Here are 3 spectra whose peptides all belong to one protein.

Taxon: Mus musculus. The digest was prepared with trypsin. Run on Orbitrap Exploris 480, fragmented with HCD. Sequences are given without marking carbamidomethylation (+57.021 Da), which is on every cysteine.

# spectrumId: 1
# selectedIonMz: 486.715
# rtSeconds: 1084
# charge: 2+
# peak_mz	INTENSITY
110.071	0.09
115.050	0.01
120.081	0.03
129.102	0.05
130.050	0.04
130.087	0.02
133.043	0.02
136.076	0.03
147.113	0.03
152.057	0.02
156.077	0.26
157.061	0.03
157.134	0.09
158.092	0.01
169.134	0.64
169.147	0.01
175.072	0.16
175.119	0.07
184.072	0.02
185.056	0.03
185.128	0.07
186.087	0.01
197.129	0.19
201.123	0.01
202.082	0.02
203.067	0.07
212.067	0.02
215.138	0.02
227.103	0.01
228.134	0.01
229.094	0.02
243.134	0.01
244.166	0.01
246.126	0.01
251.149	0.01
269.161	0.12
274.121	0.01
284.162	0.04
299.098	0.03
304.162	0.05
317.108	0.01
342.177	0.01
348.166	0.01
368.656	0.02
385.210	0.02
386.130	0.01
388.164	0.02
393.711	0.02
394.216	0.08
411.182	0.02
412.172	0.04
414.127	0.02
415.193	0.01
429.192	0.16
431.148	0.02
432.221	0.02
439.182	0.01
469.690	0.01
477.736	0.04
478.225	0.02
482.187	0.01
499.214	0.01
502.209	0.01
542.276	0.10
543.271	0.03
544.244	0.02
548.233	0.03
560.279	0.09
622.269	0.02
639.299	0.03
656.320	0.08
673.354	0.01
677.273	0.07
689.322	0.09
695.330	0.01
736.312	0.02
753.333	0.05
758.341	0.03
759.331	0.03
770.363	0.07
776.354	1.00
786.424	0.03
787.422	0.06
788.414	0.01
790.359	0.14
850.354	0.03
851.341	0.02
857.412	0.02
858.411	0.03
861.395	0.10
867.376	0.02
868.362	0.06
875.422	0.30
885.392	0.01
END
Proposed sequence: DSNNLCLH
Conf.: 99%
Explained peaks:
| m/z | ion |
|---|---|
| 110.071 | imm H |
| 133.043 | imm C(cam) |
| 156.077 | y1 |
| 175.072 | a2 |
| 185.056 | b2-18 |
| 203.067 | b2 |
| 251.149 | y2-18 |
| 269.161 | y2 |
| 299.098 | b3-18 |
| 317.108 | b3 |
| 342.177 | int NNL |
| 388.164 | int NLC |
| 411.182 | y3-18 |
| 414.127 | b4-17 |
| 429.192 | y3 |
| 431.148 | b4 |
| 502.209 | int NNLC |
| 542.276 | y4 |
| 639.299 | y5-17 |
| 656.320 | y5 |
| 753.333 | y6-17 |
| 770.363 | y6 |

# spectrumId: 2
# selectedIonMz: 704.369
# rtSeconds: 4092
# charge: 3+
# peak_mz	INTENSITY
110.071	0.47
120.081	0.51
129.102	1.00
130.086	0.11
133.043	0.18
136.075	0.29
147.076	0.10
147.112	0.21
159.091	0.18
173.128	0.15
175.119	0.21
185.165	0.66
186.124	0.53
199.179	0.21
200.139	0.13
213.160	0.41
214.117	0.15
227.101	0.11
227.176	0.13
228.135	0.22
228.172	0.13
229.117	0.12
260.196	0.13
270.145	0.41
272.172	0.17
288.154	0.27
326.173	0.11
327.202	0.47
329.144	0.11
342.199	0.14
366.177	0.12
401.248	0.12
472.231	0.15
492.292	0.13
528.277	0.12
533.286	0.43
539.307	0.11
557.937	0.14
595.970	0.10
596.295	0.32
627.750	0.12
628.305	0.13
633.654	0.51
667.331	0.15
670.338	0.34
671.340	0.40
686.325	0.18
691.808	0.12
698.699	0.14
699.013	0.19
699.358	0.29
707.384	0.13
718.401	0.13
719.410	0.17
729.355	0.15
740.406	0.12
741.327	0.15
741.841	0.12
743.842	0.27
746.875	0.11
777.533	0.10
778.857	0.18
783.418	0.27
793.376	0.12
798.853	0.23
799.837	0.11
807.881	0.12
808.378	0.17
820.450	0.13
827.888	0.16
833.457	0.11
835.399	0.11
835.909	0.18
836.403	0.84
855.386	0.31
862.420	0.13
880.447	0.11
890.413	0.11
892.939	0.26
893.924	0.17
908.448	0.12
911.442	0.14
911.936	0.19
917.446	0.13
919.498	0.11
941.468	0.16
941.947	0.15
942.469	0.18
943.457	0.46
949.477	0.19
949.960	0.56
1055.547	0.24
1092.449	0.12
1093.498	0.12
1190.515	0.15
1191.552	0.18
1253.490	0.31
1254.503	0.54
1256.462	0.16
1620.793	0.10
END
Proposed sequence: VLNLGKDSNNLCLHFNPR
Conf.: 99%
Explained peaks:
| m/z | ion |
|---|---|
| 110.071 | imm H |
| 120.081 | imm F |
| 133.043 | imm C(cam) |
| 175.119 | y1 |
| 185.165 | a2 |
| 213.160 | b2 |
| 272.172 | y2 |
| 327.202 | b3 |
| 472.231 | y7^2+ |
| 528.277 | b10^2+ |
| 533.286 | y4 |
| 670.338 | y5 |
| 671.340 | y17^3+ |
| 686.325 | y11^2+ |
| 698.699 | precursor-17^3+ |
| 743.842 | y12^2+ |
| 783.418 | y6 |
| 807.881 | y13^2+ |
| 808.378 | y13^2+ M+1 |
| 827.888 | y14-17^2+ |
| 836.403 | y14^2+ |
| 892.939 | y15^2+ |
| 911.442 | b16-18^2+ |
| 911.936 | b16-17^2+ |
| 941.468 | y16-17^2+ |
| 943.457 | y7 |
| 949.960 | y16^2+ |
| 1055.547 | b10 |

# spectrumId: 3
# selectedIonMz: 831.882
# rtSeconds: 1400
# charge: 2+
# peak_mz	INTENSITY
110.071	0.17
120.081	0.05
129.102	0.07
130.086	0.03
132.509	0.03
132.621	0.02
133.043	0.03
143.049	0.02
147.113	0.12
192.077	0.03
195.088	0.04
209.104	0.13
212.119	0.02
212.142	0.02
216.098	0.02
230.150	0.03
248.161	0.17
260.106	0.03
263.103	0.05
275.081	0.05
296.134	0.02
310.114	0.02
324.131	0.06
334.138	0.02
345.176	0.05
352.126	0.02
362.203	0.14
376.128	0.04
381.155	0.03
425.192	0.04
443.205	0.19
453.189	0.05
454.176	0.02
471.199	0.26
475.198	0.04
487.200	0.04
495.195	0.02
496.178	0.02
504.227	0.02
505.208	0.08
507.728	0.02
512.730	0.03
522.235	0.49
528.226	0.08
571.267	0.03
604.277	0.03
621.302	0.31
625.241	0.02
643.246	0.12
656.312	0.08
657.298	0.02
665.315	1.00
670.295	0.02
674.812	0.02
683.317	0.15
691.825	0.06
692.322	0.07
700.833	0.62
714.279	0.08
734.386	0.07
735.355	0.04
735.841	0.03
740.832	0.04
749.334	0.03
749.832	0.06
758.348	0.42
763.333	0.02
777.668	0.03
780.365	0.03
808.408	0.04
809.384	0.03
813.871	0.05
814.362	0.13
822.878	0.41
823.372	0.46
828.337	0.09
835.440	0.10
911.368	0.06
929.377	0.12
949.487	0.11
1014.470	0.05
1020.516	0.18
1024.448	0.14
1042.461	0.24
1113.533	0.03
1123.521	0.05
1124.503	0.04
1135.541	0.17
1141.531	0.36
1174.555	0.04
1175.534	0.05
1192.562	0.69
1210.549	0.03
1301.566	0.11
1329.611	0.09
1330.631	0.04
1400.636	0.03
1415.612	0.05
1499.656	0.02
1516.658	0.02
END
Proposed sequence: FN(+0.98)AHGDANTIVCNTK
Conf.: 99%
Explained peaks:
| m/z | ion |
|---|---|
| 110.071 | imm H |
| 120.081 | imm F |
| 129.102 | y1-18 |
| 130.086 | y1-17 |
| 133.043 | imm C(cam) |
| 147.113 | y1 |
| 195.088 | int HG |
| 209.104 | int AH |
| 216.098 | int NT |
| 230.150 | y2-18 |
| 248.161 | y2 |
| 260.106 | int VC |
| 263.103 | b2 |
| 275.081 | int CN |
| 310.114 | int HGD |
| 324.131 | int N(+0.98)AH |
| 334.138 | b3 |
| 345.176 | y3-17 |
| 362.203 | y3 |
| 376.128 | int CNT |
| 381.155 | int N(+0.98)AHG |
| 443.205 | a4 |
| 453.189 | b4-18 |
| 454.176 | b4-17 |
| 471.199 | b4 |
| 475.198 | int VCNT |
| 504.227 | y4-18 |
| 505.208 | y4-17 |
| 512.730 | b10-18^2+ |
| 522.235 | y4 |
| 528.226 | b5 |
| 571.267 | b11^2+ |
| 604.277 | y5-17 |
| 621.302 | y5 |
| 625.241 | b6-18 |
| 643.246 | b6 |
| 656.312 | y12-18^2+ |
| 665.315 | y12^2+ |
| 691.825 | y13-18^2+ |
| 692.322 | y13-17^2+ |
| 700.833 | y13^2+ |
| 714.279 | b7 |
| 734.386 | y6 |
| 749.334 | y14-18^2+ |
| 758.348 | y14^2+ |
| 822.878 | precursor-18^2+ |
| 823.372 | precursor-17^2+ |
| 828.337 | b8 |
| 835.440 | y7 |
| 911.368 | b9-18 |
| 929.377 | b9 |
| 949.487 | y8 |
| 1014.470 | a10 |
| 1020.516 | y9 |
| 1024.448 | b10-18 |
| 1042.461 | b10 |
| 1113.533 | a11 |
| 1123.521 | b11-18 |
| 1124.503 | b11-17 |
| 1135.541 | y10 |
| 1141.531 | b11 |
| 1174.555 | y11-18 |
| 1175.534 | y11-17 |
| 1192.562 | y11 |
| 1301.566 | b12 |
| 1329.611 | y12 |
| 1415.612 | b13 |
| 1516.658 | b14 |

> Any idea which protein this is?
Galectin-1 (Lgals1, P16045).

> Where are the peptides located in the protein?
VLNLGKDSNNLCLHFNPR (32-49), DSNNLCLH (38-45), FNAHGDANTIVCNTK (50-64).

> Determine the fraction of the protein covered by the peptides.
Sequence coverage is 24% (33 of 135 residues).